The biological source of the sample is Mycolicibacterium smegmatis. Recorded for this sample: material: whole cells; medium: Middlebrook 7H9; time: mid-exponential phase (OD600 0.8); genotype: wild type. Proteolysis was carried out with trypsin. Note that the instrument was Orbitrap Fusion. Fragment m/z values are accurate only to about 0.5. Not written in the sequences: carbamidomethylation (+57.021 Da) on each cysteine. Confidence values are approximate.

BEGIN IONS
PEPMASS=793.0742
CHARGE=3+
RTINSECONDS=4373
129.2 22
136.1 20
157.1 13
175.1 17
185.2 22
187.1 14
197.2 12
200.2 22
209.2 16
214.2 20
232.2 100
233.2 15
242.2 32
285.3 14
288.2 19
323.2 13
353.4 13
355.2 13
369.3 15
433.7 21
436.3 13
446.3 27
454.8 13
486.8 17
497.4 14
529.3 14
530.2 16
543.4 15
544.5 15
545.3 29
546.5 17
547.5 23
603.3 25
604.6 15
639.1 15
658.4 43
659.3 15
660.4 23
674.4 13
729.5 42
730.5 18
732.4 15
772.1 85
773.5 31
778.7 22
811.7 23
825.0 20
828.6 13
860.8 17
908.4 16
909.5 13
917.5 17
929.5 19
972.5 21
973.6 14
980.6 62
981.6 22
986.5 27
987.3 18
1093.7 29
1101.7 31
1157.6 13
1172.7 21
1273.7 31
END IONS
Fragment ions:
175.1  y1
232.2  y2
446.3  y4
545.3  y5
658.4  y6
729.5  y7
980.6  y10
547.5  y11^2
972.5  b8
486.8  b8^2
543.4  b9^2
825.0  b15^2
214.2  y2-18
659.3  y6 isotope
730.5  y7 isotope
973.6  b8 isotope
981.6  y10 isotope
Sequence: TRFSFEM(ox)GIAQLGGHAIVVDGR
Conf.: 99%
Modified residues: oxidation on M7 | Chemical formula: C104H165N31O31S | Monoisotopic mass: 2376.2008 Da | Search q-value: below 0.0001 | Protein: Ornithine carbamoyltransferase (argF, A0QYS8) | Location: 53-74 | Protein's organism: Mycolicibacterium smegmatis | Observed mass: 2376.201 Da